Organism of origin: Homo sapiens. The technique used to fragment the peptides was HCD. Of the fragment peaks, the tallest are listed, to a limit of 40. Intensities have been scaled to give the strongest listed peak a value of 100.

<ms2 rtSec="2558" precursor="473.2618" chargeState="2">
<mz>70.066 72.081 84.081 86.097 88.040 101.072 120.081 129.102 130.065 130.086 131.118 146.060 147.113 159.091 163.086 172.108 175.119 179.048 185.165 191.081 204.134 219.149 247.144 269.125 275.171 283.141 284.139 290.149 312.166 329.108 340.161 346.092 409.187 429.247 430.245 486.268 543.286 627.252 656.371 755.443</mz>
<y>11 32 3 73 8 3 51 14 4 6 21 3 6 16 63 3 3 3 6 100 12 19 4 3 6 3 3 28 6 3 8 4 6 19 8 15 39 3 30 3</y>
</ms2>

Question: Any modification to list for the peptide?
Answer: Yes, the peptide has carbamylation on the N-terminus.

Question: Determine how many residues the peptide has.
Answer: It contains 10 residues.

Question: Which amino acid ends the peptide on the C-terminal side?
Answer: Lysine, symbol K.

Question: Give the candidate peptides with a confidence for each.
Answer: (carb)-FVLGGPGAGK
Reliability: 99%
Close rivals: none close

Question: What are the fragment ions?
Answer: y1 (147.113) | y2 (204.134) | y3 (275.171) | y5 (429.247) | y6 (486.268) | y7 (543.286) | y8 (656.371) | y9 (755.443) | b1 (191.081) | b2 (290.149) | y1-H2O (129.102) | y1-NH3 (130.086) | a1 (163.086) | internal GGPG (269.125) | internal GPGA (283.141) | P immonium (70.066) | V immonium (72.081) | K-NH3 immonium (84.081) | L/I immonium (86.097) | F immonium (120.081)

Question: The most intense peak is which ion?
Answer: m/z: 191.081 | Ion: b1 | Description: the first residue (F), charge 1+

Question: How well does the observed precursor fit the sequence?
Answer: That is an error of +1.1 ppm, since the calculated m/z is 473.2613.

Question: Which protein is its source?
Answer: UMP-CMP kinase (CMPK1, P30085), residues 7 to 16.

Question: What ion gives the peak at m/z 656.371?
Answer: You are looking at y8 at m/z 656.371, which corresponds to the last 8 residues (LGGPGAGK), charge 1+.